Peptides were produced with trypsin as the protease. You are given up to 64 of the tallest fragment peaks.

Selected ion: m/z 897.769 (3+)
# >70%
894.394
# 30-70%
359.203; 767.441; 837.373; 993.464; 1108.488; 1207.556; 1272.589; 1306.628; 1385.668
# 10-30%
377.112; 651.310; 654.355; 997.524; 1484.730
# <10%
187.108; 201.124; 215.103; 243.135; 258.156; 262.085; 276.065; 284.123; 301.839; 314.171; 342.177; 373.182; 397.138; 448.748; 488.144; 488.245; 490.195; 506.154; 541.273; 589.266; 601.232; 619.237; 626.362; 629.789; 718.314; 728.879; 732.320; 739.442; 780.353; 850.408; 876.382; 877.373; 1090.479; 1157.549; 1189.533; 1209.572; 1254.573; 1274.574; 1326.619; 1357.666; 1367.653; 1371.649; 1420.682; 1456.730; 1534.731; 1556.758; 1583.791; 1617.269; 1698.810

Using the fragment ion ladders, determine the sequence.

The precursor is at m/z 897.769, its charge is 3+, and its neutral mass is 2690.285 Da.

The y series is read from the C-terminus and starts from water plus a proton (19.018):
y(n) 359.203: +340.185 = an unread stretch
y(n) 488.245: +129.042 = E
y(n) 651.310: +163.065 = Y
y(n) 780.353: +129.043 = E
y(n) 837.373: +57.020 = G
y(n) 894.394: +57.021 = G
y(n) 993.464: +99.070 = V
y(n) 1108.488: +115.024 = D
y(n) 1207.556: +99.068 = V
y(n) 1306.628: +99.072 = V
y(n) 1534.731: +228.103 = a gap (could be D + L/I, or E + V, or M + P, or N + N, in either order)
Spacing between the final y ion and MH+: 1156.56 = an unread stretch

b ladder from the N-terminus, baseline proton = 1.007:
b2 258.156: +257.149 = a gap (could be E + K, or R + T, in either order)
b3 373.182: +115.026 = D
b5 541.273: +168.091 = a gap (could be A + P, in either order)
b6 654.355: +113.082 = L/I
b7 767.441: +113.086 = L/I
b9 997.524: +230.083 = a gap (could be E + T, in either order)
b10 1157.549: +160.025 = C(+57.02)
b11 1272.589: +115.040 = D
b12 1385.668: +113.079 = L/I
b13 1484.730: +99.062 = V
b14 1583.791: +99.061 = V

Combined: [gap 257.149]D[gap 168.091]LL[gap 230.083]C(+57.02)DLVVDVGGEYE[gap 340.185]. These steps give only the mass of each gap. I and L are not distinguished.

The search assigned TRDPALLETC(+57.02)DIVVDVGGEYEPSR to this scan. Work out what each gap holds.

TR weighs 257.149, for the gap of 257.149.
PA weighs 168.090, for the gap of 168.091.
ET weighs 230.090, for the gap of 230.083.
PSR weighs 340.186, for the gap of 340.185.
Whole peptide: calculated 2690.286 Da, measured 2690.285.

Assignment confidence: 99%
Interpreted peaks:
* 187.11 = int(VD-CO)
* 215.10 = int(VD)
* 243.14 = int(LE)
* 258.16 = b2
* 262.09 = int(TC(+57.02))
* 276.07 = int(C(+57.02)D)
* 284.12 = int(DPA)
* 314.17 = int(VVD)
* 342.18 = y3-NH3
* 359.20 = y3
* 373.18 = b3
* 377.11 = int(TC(+57.02)D)
* 448.75 = b8²⁺
* 488.25 = y4
* 490.20 = int(TC(+57.02)DI)
* 506.15 = int(ETC(+57.02)D)
* 541.27 = b5
* 626.36 = a6
* 651.31 = y5
* 654.36 = b6
* 739.44 = a7
* 767.44 = b7
* 780.35 = y6
* 837.37 = y7
* 876.38 = y8-H2O
* 877.37 = y8-NH3
* 894.39 = y8
* 993.46 = y9
* 997.52 = b9
* 1090.48 = y10-H2O
* 1108.49 = y10
* 1157.55 = b10
* 1189.53 = y11-H2O
* 1207.56 = y11
* 1254.57 = b11-H2O
* 1272.59 = b11
* 1306.63 = y12
* 1367.65 = b12-H2O
* 1385.67 = b12
* 1484.73 = b13
* 1534.73 = y14
* 1583.79 = b14